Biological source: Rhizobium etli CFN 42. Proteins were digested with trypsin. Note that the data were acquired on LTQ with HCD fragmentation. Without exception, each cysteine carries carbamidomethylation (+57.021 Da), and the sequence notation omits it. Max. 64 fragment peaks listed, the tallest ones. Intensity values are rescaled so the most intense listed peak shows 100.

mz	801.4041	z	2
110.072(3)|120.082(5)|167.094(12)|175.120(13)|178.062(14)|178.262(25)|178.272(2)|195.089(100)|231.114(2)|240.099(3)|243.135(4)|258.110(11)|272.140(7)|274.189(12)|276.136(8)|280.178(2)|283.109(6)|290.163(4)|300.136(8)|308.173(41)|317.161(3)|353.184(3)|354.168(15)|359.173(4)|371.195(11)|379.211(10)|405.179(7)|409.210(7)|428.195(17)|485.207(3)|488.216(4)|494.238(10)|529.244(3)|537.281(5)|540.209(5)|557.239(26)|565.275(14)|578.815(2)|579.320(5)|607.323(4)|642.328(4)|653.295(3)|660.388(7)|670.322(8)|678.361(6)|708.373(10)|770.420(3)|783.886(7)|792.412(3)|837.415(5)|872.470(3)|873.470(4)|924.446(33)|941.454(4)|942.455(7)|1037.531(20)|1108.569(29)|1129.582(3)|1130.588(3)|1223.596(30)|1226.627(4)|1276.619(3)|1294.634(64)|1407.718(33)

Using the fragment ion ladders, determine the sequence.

The precursor m/z of 801.4041 at charge 2+ translates to a neutral mass of 1600.794 Da.

y series | from C-terminus | start H2O + H+ (19.018):
y1 175.120: +156.102 = R
y2 274.189: +99.069 = V
y 607.323: +333.134 = a gap that could be F + W, or M(+15.99) + W
y 708.373: +101.050 = T
y 837.415: +129.042 = E
y 924.446: +87.031 = S
y 1037.531: +113.085 = L/I
y 1108.569: +71.038 = A
y 1223.596: +115.027 = D
y 1294.634: +71.038 = A
y 1407.718: +113.084 = L/I
Delta mass, final y ion to intact peptide (MH+): 194.08 = a gap that could be G + H

The b-ion series, read from the N-terminus, with a start of 1.007 (one proton):
b2 195.089: +194.082 = a gap that could be G + H
b3 308.173: +113.084 = L/I
b4 379.211: +71.038 = A
b5 494.238: +115.027 = D
b6 565.275: +71.037 = A
b7 678.361: +113.086 = L/I

These steps get as far as [194.082]LADALSET[333.134]VR, leaving the gaps open. Each L may be isoleucine.

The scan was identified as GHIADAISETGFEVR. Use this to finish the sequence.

The gap of 194.082 is GH, calculated 194.080.
The gap of 333.134 is GFE, calculated 333.132.
Whole peptide: calculated 1600.785 Da, measured 1600.794.

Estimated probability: 99%
Identified fragments:
m/z 110.07: immonium H
m/z 120.08: immonium F
m/z 167.09: a2
m/z 175.12: y1
m/z 195.09: b2
m/z 258.11: int(ADA)
m/z 274.19: y2
m/z 280.18: a3
m/z 290.16: b3-H2O
m/z 308.17: b3
m/z 371.20: int(IADA)
m/z 379.21: b4
m/z 494.24: b5
m/z 537.28: a6
m/z 565.28: b6
m/z 607.32: y5
m/z 678.36: b7
m/z 708.37: y6
m/z 837.42: y7
m/z 924.45: y8
m/z 1037.53: y9
m/z 1108.57: y10
m/z 1223.60: y11
m/z 1276.62: y12-H2O
m/z 1294.63: y12
m/z 1407.72: y13